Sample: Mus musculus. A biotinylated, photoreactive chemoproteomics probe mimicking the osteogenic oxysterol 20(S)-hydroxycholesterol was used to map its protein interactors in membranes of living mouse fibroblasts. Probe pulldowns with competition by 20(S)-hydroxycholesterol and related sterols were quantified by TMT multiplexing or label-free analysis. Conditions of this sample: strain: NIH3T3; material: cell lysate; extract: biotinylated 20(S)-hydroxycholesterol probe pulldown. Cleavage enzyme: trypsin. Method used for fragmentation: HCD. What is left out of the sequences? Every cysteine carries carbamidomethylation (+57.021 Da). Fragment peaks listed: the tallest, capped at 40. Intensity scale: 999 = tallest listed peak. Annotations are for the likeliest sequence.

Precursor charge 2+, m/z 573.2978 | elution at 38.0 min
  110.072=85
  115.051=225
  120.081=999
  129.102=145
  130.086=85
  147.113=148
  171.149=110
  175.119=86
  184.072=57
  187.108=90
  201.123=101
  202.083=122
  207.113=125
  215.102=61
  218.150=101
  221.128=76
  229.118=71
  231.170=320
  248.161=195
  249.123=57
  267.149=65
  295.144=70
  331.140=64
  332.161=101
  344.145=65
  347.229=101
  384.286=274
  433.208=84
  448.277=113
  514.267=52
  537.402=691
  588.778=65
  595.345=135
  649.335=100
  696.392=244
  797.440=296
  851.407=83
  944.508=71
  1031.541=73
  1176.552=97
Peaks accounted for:
ion	m/z
b1	115.05
imm F	120.08
y1-H2O	129.10
y1-NH3	130.09
y1	147.11
b2-H2O	184.07
internal TV	201.12
b2	202.08
internal FT-CO	221.13
y2	248.16
internal FT	249.12
b3-H2O	331.14
y3	347.23
y4	448.28
y5	595.35
y6	696.39
y7	797.44
y8	944.51
y9	1031.54
What it could be:
- [Carbamyl]-ASFTTFTVTK (confidence 85%)
Modifications: carbamylation on the N-terminus | Elemental formula: C52H80N12O17 | Precursor error: +4.0 ppm | From protein: Caveolin-1 (Cav1, P49817) | Position in protein: 87-96 | Organism: Mus musculus | Precursor neutral mass: 1144.581 Da | Residues the ladder does not order: none